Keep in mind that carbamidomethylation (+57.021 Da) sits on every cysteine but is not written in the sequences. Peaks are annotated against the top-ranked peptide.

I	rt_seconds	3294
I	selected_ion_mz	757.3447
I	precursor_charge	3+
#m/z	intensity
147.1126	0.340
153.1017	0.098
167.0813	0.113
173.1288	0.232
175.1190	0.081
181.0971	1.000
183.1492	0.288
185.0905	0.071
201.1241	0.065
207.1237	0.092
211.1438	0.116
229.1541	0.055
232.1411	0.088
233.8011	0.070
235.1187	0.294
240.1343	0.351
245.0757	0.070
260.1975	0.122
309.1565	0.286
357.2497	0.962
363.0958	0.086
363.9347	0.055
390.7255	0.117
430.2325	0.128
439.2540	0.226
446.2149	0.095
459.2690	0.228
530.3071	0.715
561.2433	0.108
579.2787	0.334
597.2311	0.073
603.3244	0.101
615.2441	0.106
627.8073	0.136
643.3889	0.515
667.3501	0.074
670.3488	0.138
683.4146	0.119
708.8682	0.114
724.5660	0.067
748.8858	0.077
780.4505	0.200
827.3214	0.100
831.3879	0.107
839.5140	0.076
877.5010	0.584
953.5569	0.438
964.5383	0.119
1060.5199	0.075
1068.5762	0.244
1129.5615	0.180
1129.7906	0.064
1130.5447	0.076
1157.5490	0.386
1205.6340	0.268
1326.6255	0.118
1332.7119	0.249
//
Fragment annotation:
175.1190  y1
232.1411  y2
363.0958  internal-SDC
390.7255  y7 2+
439.2540  y8 2+
459.2690  y4
530.3071  y5
597.2311  b5-H2O
615.2441  b5
643.3889  y6
780.4505  y7
827.3214  b7-H2O
877.5010  y8
964.5383  y9
1326.6255  y12
Possible peptides:
1) (-17.03)-QMEKDETVSDCSPHIANIGR (prob. 99%)
Mods: cyclisation to pyroglutamate on the N-terminus; Elemental formula: C92H148N28O35S2; Calculated monoisotopic mass: 2269.0103 Da; Mass error: +0.9 ppm; Explained intensity: 29%; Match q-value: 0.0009; Source protein: F-actin-capping protein subunit beta (CAPZB, P47756); Species: Homo sapiens

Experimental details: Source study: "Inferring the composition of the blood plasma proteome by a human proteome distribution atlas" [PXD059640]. The sample derives from Homo sapiens. The peptides come from proteins digested with trypsin. Instrument and fragmentation method: Q Exactive, HCD.